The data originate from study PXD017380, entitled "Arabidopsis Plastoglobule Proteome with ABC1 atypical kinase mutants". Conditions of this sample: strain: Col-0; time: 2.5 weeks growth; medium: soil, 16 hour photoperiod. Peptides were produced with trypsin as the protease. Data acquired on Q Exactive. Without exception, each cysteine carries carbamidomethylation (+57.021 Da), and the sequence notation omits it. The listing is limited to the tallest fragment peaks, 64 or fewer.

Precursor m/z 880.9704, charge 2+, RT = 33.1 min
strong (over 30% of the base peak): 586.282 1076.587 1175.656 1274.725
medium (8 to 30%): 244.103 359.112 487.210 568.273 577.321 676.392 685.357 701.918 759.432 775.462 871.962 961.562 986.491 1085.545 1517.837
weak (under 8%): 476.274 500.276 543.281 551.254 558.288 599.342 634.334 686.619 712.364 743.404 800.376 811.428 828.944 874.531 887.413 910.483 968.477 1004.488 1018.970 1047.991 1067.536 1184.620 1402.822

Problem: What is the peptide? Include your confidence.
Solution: {"NEDKVVDSVVVTELSK": 0.99}

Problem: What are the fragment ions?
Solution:
- y4+, 476.274
- b4+, 487.210
- b10++, 543.281
- a5+, 558.288
- b5-H2O+, 568.273
- y5+, 577.321
- b5+, 586.282
- b12-H2O++, 634.334
- y6+, 676.392
- b6+, 685.357
- y13++, 701.918
- y14++, 759.432
- y7+, 775.462
- b7+, 800.376
- precursor-H2O++, 871.962
- y8+, 874.531
- b8+, 887.413
- y9+, 961.562
- b9-H2O+, 968.477
- b9+, 986.491
- b10-H2O+, 1067.536
- y10+, 1076.587
- b10+, 1085.545
- y11+, 1175.656
- b11+, 1184.620
- y12+, 1274.725
- y13+, 1402.822
- y14+, 1517.837

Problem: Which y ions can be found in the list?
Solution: y4, y5, y6, y7, y8, y9, y10, y11, y12, y13 and y14.

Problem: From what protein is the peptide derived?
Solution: CDGSH iron-sulfur domain-containing protein NEET (NEET, Q9FLI7), residues 53 to 68.